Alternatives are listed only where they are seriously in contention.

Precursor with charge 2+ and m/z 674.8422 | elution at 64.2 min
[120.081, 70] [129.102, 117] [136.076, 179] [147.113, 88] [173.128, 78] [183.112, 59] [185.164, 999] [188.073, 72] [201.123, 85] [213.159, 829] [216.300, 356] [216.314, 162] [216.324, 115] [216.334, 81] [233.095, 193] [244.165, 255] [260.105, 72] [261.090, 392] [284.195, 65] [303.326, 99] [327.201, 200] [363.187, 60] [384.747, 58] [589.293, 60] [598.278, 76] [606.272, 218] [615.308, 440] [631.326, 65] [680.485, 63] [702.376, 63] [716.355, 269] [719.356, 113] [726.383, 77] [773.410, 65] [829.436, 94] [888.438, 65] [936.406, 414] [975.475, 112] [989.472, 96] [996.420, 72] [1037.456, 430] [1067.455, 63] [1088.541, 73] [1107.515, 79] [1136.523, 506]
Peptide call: VIVTGC[Carbamidomethyl]LGADSEK (prob. 99%)
Modified residues: carbamidomethylation on C6; Chemical formula: C56H97N15O21S; Calculated mass: 1347.6704 Da; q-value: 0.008; Neutral mass: 1347.670 Da; Order not fixed by the main ion series: V1-I2, G5-C6, G8-D10, S11-E12
Peak labels: 129.102 (y1-H2O), 147.113 (y1), 173.128 (internal VT-CO), 183.112 (internal VT-H2O), 185.164 (a2), 201.123 (internal VT), 213.159 (b2), 363.187 (y3), 606.272 (y6), 719.356 (y7), 936.406 (y9), 1037.456 (y10), 1136.523 (y11)

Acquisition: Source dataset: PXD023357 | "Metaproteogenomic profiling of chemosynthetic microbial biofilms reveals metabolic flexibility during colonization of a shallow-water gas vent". Sample conditions: organism: microbial mat metagenome (Epsilon- and Gammaproteobacteria); material: filamentous microbial biofilm; setting: shallow-water marine gas vent, about 3 m depth; extract: total protein, Laemmli buffer and urea, in-gel trypsin digest; method: label-free nanoLC-MS/MS, C18, Q Exactive HF, data-dependent acquisition. Proteolytic enzyme: trypsin.